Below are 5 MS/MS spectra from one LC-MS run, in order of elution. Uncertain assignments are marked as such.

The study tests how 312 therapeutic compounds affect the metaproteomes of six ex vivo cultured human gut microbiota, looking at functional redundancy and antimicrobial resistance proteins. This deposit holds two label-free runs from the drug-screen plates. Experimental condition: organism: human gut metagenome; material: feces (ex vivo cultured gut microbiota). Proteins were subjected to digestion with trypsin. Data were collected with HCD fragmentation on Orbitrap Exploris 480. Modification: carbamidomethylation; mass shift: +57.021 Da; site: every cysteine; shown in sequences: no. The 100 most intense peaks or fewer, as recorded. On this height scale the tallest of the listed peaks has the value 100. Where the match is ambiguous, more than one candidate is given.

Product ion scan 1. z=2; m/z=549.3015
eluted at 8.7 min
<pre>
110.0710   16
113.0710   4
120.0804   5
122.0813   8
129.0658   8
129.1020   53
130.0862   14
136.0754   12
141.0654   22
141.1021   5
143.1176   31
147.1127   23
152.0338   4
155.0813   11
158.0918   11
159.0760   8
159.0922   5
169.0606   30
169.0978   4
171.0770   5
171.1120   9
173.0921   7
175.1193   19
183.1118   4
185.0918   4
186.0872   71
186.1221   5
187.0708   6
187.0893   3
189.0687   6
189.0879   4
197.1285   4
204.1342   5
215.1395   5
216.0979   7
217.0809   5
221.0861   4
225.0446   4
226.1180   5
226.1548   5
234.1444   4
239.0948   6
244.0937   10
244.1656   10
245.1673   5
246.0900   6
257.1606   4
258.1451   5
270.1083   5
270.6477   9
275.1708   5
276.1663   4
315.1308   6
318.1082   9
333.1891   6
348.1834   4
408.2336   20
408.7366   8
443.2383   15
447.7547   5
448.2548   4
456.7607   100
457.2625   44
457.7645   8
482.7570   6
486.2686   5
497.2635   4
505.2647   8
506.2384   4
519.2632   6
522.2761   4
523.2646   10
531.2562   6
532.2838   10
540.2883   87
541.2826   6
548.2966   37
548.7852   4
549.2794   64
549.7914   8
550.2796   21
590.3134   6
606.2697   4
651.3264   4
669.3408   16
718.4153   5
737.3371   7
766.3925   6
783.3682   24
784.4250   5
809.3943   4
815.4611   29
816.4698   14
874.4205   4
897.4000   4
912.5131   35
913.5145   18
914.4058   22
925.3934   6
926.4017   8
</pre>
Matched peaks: y1-H2O 129.1020, y1-NH3 130.0862, internal LG-CO 143.1176, y1 147.1127, a2 158.0918, b2-NH3 169.0606, internal LG 171.1120, b2 186.0872, b2 iso1 187.0893, internal PK 226.1548, y2 234.1444, internal KE 258.1451, y4 348.1834, y8++ 408.2336, y8++ iso1 408.7366, y9-H2O++ 447.7547, y9-H2O++ iso1 448.2548, y9++ 456.7607, y9++ iso1 457.2625, y9++ iso2 457.7645, y10-NH3++ 505.2647, y6 590.3134, y7 718.4153, y8 815.4611, y8 iso1 816.4698, y9 912.5131, y9 iso1 913.5145
Putative peptide: ANPPKELGGSK
Confidence: 99%
Other contenders: none found
Bonds covered: 7 of 10 | Residues the ladder does not order: A1-N2, E6-L7

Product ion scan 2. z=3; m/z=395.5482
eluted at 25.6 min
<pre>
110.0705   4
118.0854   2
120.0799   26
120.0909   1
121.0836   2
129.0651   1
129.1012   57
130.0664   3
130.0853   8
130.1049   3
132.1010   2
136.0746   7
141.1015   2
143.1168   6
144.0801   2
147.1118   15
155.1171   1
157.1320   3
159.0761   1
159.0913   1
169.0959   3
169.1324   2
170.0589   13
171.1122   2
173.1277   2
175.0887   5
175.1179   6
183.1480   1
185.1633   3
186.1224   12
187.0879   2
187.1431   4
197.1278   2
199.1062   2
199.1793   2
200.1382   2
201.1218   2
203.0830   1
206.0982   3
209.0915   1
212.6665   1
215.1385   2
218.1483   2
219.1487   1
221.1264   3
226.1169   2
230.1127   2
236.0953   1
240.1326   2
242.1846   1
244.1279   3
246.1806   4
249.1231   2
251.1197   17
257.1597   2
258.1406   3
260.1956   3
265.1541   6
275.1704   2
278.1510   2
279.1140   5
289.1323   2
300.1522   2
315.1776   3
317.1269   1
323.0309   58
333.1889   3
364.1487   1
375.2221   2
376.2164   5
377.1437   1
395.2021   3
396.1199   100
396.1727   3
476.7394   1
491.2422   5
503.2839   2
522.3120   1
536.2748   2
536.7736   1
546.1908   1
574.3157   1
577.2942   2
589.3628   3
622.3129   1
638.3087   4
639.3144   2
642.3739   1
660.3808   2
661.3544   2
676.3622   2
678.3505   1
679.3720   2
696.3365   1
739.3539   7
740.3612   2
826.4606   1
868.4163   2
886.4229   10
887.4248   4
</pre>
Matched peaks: immonium F 120.0799, immonium F iso1 121.0836, y1-H2O 129.1012, y1-NH3 130.0853, y1-H2O iso1 130.1049, b3-H2O++ 141.1015, a2 143.1168, y1 147.1118, b2 171.1122, y2-H2O 257.1597, y2-NH3 258.1406, b5-H2O++ 265.1541, y2 275.1704, internal GKF 333.1889, internal TFD 364.1487, y3 376.2164, y4 491.2422, y9++ 536.2748, y9++ iso1 536.7736, y5 638.3087, y5 iso1 639.3144, y6 739.3539, y6 iso1 740.3612, y7-H2O 868.4163, y7 886.4229, y7 iso1 887.4248
Putative peptide: IGKFTFDTQK
Confidence: 99%
Other contenders: none found
Bonds covered: 9 of 9 | Residues the ladder does not order: none

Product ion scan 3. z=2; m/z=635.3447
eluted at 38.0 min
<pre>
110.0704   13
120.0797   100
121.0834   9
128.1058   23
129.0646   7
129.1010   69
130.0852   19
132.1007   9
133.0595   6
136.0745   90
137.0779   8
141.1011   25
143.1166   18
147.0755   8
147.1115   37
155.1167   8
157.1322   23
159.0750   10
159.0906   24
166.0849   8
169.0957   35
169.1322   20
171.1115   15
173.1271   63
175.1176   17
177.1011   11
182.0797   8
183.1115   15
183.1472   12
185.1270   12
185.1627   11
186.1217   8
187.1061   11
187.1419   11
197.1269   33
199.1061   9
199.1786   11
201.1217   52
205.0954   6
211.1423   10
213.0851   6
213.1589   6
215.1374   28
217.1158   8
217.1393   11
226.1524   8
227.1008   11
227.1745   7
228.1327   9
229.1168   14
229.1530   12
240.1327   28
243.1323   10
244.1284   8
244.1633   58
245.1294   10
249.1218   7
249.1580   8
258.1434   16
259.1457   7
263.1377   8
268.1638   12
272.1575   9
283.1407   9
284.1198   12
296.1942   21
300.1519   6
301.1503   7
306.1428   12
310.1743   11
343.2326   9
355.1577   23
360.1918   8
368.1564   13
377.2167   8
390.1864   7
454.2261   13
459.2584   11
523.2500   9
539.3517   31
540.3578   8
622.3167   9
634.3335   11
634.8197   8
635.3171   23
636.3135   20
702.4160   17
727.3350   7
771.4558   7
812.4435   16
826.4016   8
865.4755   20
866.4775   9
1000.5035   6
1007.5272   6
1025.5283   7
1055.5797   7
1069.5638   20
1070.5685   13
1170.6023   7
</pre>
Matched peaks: no ion series assigned
Putative peptide: no confident match

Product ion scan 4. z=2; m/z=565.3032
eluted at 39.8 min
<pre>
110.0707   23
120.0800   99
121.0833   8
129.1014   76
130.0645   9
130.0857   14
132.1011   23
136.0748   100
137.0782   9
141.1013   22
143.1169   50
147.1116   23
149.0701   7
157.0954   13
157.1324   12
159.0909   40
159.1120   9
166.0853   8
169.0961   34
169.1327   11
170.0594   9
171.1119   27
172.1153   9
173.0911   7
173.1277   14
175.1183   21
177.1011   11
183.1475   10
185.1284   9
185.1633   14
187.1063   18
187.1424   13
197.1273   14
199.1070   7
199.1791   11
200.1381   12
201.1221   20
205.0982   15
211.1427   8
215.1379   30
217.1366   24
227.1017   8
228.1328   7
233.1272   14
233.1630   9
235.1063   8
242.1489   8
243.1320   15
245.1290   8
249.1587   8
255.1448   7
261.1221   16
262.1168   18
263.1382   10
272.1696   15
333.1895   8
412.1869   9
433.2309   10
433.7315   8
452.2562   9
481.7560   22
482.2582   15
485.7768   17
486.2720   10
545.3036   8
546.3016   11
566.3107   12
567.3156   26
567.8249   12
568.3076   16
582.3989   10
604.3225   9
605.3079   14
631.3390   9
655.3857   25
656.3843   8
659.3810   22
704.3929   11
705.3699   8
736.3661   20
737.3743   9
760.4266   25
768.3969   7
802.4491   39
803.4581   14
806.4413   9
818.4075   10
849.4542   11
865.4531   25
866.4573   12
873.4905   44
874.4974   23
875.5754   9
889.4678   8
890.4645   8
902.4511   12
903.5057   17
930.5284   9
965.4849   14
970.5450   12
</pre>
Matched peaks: no ion series assigned
Putative peptide: none found

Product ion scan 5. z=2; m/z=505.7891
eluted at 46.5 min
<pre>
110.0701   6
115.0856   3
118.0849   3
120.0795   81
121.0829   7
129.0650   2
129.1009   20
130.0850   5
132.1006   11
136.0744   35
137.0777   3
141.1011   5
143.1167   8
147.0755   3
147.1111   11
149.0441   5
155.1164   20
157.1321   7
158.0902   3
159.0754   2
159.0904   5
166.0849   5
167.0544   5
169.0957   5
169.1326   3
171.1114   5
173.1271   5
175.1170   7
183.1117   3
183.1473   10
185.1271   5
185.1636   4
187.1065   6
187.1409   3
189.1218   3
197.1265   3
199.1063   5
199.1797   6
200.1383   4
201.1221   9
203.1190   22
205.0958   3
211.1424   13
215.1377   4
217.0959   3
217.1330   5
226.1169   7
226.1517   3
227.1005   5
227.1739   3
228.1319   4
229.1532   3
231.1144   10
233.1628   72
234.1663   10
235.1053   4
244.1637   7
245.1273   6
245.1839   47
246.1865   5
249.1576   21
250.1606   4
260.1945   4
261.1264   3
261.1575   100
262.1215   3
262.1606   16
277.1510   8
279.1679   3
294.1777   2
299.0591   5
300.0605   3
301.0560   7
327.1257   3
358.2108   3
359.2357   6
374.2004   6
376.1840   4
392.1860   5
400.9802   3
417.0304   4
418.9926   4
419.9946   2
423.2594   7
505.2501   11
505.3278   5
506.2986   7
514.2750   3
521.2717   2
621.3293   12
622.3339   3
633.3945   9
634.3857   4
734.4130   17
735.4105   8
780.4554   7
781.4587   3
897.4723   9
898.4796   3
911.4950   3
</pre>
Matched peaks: immonium F 120.0795, immonium F iso1 121.0829, y1-H2O 129.1009, y1-NH3 130.0850, immonium Y 136.0744, immonium Y iso1 137.0777, y1 147.1111, a2 203.1190, b2 231.1144, y2 260.1945, internal FPI 358.2108, y3 423.2594, internal FPIY 521.2717, y5 633.3945, y6 780.4554, y6 iso1 781.4587, y7 911.4950
Putative peptide: VMFPIYLK
Confidence: 95%
Other contenders: none found
Bonds covered: 6 of 7 | Residues the ladder does not order: P4-I5